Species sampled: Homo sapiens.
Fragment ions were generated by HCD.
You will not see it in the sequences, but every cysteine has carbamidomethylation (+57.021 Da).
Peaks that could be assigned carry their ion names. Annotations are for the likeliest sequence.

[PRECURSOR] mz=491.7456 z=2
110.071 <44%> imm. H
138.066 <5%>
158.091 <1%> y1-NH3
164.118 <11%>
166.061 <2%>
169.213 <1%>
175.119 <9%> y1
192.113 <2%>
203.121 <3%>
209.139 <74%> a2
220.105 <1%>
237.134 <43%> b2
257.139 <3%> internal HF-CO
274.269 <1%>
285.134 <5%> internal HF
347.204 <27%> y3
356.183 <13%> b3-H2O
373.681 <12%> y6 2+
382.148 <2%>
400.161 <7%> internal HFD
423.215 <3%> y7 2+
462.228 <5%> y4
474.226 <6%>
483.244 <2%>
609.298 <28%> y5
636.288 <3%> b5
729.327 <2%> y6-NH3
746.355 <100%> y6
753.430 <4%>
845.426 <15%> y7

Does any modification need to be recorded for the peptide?
No, none.

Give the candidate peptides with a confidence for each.
HVHFDATR
How sure: confident, 99%
Other contenders: nothing close

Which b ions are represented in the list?
b2 and b5.

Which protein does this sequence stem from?
WD repeat and FYVE domain-containing protein 2 (WDFY2, Q96P53), residues 371 to 378.

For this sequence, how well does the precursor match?
Computed m/z 491.7463, giving -1.4 ppm error.

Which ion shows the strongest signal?
m/z 746.355 = y6; the last 6 residues (HFDATR), charge 1+.